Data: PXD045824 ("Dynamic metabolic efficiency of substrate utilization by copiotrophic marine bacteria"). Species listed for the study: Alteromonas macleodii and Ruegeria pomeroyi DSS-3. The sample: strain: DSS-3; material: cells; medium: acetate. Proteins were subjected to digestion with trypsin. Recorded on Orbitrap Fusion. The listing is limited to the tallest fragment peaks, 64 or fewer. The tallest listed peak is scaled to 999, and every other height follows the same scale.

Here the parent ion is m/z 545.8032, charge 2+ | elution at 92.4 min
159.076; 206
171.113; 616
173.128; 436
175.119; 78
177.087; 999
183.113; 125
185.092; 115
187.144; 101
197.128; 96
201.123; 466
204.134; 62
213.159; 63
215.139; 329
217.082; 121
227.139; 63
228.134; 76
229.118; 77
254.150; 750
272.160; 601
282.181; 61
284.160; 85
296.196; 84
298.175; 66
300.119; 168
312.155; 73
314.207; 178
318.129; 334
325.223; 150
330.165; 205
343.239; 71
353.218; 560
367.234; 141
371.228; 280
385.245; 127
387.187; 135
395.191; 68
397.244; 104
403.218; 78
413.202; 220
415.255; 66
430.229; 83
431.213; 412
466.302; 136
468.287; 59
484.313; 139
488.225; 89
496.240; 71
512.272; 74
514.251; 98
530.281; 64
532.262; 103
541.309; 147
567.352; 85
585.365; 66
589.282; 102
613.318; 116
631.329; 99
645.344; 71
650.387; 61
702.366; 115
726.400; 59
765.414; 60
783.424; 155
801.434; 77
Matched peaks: 177.087 (y2), 171.113 (b2), 272.160 (b3), 371.228 (b4), 484.313 (b5), 585.365 (b6), 801.434 (b8), 159.076 (y2-H2O), 387.187 (y4-H2O), 589.282 (y6-H2O), 702.366 (y7-H2O), 254.150 (b3-H2O), 353.218 (b4-H2O), 466.302 (b5-H2O), 567.352 (b6-H2O), 783.424 (b8-H2O), 173.128 (int(VT-CO)), 183.113 (int(VT-H2O)), 187.144 (int(LT-CO)), 197.128 (int(LT-H2O)), 201.123 (int(VT)), 213.159 (int(VL)), 215.139 (int(LT)), 217.082 (int(TD)), 229.118 (int(DL)), 296.196 (int(TVL-H2O)), 300.119 (int(TTD-H2O)), 312.155 (int(TDL-H2O)), 314.207 (int(TVL)), 318.129 (int(TTD)), 330.165 (int(TDL)), 415.255 (int(TVLT)), 431.213 (int(LTTD))
Proposed sequence: AVTVLTTDLTG
Certainty: very strong
PTMs: none; Bond coverage: 7 of 10; Protein match: Peptidoglycan-associated lipoprotein (pal, Q5LNU5)